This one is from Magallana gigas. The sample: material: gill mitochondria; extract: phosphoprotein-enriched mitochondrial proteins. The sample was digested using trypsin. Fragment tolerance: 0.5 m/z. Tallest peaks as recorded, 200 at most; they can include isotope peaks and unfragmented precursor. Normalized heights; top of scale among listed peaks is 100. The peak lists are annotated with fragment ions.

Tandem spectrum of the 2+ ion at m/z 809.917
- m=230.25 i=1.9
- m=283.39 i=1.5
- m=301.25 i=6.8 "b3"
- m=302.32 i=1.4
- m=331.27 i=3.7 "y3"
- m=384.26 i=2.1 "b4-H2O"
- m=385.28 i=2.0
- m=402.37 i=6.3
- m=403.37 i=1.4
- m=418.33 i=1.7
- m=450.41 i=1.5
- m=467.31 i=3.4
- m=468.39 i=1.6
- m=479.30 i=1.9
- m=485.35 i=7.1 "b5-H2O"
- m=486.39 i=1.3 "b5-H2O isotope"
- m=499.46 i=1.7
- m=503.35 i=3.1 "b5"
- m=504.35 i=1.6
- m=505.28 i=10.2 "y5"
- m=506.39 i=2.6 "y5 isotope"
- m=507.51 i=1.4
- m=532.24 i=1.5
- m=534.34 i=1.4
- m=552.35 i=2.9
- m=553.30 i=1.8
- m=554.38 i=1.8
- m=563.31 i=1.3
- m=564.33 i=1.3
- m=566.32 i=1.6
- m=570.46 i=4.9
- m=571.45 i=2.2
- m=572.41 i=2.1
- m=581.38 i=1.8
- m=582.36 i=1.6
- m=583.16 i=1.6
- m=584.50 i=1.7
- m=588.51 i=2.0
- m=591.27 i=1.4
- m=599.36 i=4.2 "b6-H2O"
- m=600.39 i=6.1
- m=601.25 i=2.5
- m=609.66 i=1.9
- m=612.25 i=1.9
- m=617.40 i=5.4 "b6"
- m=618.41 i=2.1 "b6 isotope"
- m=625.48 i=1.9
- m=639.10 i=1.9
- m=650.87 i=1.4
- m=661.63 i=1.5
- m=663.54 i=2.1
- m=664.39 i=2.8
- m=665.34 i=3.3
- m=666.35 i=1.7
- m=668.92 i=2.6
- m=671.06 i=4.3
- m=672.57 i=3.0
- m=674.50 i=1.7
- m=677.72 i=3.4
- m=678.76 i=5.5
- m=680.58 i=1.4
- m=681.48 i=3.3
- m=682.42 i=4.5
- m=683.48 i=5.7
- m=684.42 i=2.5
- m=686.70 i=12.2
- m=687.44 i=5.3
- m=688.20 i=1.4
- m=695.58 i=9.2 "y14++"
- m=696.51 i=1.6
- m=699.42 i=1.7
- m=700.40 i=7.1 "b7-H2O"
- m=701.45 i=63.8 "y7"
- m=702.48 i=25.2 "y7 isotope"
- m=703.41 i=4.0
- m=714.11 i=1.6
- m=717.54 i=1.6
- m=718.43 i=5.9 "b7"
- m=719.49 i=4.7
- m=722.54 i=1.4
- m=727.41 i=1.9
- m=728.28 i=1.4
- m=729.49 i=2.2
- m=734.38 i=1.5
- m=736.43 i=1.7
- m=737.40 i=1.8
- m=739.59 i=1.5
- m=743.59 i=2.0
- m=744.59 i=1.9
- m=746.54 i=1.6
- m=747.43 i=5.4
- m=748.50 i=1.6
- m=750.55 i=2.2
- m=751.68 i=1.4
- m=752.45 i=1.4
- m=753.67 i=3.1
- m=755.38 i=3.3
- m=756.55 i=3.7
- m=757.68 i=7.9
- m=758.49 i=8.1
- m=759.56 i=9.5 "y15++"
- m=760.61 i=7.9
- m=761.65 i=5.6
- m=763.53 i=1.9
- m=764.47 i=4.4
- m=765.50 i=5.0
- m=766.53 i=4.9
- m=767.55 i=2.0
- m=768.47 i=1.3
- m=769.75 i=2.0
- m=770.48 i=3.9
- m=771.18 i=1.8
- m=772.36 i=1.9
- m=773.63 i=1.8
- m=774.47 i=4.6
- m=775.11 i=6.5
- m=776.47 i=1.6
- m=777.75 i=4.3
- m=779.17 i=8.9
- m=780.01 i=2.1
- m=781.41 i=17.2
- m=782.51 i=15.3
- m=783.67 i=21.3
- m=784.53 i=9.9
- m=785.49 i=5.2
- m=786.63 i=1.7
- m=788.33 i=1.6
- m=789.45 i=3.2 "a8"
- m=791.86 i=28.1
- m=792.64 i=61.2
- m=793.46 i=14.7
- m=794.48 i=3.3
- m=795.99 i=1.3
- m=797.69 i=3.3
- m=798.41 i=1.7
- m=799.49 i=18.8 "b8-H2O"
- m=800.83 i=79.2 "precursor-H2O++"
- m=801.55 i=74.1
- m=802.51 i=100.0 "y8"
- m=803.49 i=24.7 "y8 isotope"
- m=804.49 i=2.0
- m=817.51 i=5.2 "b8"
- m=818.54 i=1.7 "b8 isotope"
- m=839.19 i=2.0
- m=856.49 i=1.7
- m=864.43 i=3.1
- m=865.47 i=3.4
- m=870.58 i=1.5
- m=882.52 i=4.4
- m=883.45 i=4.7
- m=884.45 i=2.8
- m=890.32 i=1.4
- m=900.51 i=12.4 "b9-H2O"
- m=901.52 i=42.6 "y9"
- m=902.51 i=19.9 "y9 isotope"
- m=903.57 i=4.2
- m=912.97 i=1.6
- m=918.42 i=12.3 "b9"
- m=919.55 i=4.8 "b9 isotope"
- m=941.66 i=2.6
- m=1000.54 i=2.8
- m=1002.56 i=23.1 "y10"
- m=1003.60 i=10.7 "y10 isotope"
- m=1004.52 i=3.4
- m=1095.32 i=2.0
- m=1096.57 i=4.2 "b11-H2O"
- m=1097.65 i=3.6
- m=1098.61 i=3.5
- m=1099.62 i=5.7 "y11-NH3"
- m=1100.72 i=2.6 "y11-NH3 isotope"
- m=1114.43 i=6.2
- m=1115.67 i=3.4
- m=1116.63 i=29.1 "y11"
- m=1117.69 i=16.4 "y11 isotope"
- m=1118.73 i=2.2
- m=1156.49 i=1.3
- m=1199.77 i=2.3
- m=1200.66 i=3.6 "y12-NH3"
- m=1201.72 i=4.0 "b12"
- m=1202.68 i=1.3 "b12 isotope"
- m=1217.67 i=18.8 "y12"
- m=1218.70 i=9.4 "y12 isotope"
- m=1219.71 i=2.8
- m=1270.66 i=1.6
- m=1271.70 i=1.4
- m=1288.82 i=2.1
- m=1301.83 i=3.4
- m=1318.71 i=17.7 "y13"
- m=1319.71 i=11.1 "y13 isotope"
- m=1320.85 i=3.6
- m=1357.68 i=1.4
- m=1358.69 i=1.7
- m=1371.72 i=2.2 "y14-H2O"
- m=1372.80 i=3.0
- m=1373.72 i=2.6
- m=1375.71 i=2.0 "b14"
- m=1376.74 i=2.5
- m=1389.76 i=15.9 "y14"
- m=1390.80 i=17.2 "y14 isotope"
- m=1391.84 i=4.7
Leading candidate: TQATTNTVTPVSSSPK (prob. 99%)
Modifications: none
Elemental formula: C67H115N19O27
Monoisotopic mass: 1617.8210 Da
Intensity explained: 51%
Bond coverage: 13 of 15
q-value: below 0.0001
Observed mass: 1617.819 Da
Order not fixed by the main ion series: P10-V11, P15-K16